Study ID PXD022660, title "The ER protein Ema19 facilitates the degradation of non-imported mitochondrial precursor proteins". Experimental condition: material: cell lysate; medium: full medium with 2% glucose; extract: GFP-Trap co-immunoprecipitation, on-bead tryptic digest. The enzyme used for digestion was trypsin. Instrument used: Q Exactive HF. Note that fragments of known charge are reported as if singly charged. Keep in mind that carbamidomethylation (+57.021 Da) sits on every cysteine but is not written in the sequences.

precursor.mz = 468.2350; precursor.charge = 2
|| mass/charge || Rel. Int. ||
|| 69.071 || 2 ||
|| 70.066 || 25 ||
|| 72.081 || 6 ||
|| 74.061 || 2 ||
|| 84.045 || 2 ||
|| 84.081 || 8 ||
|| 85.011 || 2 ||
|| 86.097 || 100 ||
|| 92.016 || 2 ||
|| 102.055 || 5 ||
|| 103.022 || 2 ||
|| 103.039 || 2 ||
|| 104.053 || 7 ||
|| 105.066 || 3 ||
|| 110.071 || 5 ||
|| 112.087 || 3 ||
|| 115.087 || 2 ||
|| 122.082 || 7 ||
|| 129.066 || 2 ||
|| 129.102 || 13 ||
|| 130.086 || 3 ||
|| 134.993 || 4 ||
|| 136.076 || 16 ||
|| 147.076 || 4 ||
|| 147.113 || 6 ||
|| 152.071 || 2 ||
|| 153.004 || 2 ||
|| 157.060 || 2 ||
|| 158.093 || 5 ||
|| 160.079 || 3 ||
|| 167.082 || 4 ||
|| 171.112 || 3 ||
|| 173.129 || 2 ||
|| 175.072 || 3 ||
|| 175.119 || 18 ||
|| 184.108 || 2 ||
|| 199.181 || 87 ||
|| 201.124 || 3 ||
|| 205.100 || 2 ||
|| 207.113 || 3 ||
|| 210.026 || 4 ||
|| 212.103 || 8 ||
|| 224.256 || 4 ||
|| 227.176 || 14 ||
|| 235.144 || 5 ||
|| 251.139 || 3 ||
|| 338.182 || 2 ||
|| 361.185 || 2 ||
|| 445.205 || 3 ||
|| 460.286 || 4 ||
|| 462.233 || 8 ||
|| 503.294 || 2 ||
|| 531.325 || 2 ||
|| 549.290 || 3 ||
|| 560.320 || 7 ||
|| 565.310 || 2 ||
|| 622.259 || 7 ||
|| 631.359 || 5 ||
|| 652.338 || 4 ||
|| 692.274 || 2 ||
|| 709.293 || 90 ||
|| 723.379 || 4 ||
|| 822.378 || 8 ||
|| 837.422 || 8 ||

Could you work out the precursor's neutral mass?
Evaluating 2 × (m/z − 1.00728) gives 934.455 Da.

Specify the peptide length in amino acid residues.
The peptide has 8 residues.

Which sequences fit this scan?
1) LISCTGER (firm)

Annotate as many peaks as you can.
175.12 -> y1; 361.19 -> y3; 462.23 -> y4; 622.26 -> y5; 709.29 -> y6; 822.38 -> y7; 227.18 -> b2; 158.09 -> y1-NH3; 445.21 -> y4-NH3; 692.27 -> y6-NH3; 199.18 -> a2; 173.13 -> IS-CO internal; 201.12 -> IS internal; 74.06 -> imm T; 84.05 -> imm E-H2O; 86.10 -> imm L/I; 102.06 -> imm E; 112.09 -> imm R-NH3

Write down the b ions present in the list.
b2.